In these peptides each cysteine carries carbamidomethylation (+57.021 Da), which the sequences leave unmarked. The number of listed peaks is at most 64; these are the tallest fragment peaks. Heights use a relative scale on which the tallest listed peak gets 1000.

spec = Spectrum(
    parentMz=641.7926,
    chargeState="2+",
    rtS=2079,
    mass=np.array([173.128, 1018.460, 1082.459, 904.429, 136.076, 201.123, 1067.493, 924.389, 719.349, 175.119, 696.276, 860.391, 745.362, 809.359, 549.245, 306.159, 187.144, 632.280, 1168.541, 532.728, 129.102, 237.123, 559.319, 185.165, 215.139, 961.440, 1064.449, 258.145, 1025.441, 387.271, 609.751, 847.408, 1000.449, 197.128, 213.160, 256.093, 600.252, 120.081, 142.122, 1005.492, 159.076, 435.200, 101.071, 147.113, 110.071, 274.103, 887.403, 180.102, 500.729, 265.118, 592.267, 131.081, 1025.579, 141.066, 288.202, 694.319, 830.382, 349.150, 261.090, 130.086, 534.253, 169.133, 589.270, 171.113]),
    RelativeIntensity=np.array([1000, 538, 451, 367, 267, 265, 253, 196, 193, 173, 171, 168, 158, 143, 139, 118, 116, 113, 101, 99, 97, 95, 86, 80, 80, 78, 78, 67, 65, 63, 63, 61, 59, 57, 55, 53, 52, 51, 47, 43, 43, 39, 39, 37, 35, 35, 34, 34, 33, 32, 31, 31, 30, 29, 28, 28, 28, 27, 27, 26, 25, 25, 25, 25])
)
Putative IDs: {"SLGTDLM[Oxidation]NEMR": "confident, 99%"}
Mods: oxidation on M7; Share of listed intensity explained: 61%; Order not fixed by the main ion series: S1-L2
Marked peaks: 131.081 is int GT-CO | 141.066 is int GT-H2O | 159.076 is int GT | 171.113 is int LG | 173.128 is a2 | 175.119 is y1 | 201.123 is b2 | 256.093 is int GTD-H2O | 258.145 is b3 | 261.090 is int EM | 274.103 is int GTD | 306.159 is y2 | 435.200 is y3 | 532.728 is y9-H2O²⁺ | 549.245 is y4 | 589.270 is y10-H2O²⁺ | 632.280 is y5-CH4SO | 696.276 is y5 | 745.362 is y6-CH4SO | 809.359 is y6 | 860.391 is y7-CH4SO | 924.389 is y7 | 961.440 is y8-CH4SO | 1018.460 is y9-CH4SO | 1025.441 is y8 | 1064.449 is y9-H2O | 1082.459 is y9
Another precursor seems to contribute: ITYGQCGDVLR [z=2] - 215.139 is b2 | 288.202 is y2 | 387.271 is y3 | 559.319 is y5 | 719.349 is y6 | 847.408 is y7 | 904.429 is y8 | 1067.493 is y9 | 1168.541 is y10

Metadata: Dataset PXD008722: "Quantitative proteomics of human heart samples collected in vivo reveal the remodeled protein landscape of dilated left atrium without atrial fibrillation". Species: Homo sapiens. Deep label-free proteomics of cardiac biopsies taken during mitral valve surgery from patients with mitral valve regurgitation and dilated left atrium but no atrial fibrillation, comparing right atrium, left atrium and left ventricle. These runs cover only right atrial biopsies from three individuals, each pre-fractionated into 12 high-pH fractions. Sample details: material: right atrium biopsy; clinical group: mitral valve regurgitation; fraction: 7. enzyme=trypsin. The peptide ions were fragmented by HCD; the mass spectrometer was Q Exactive.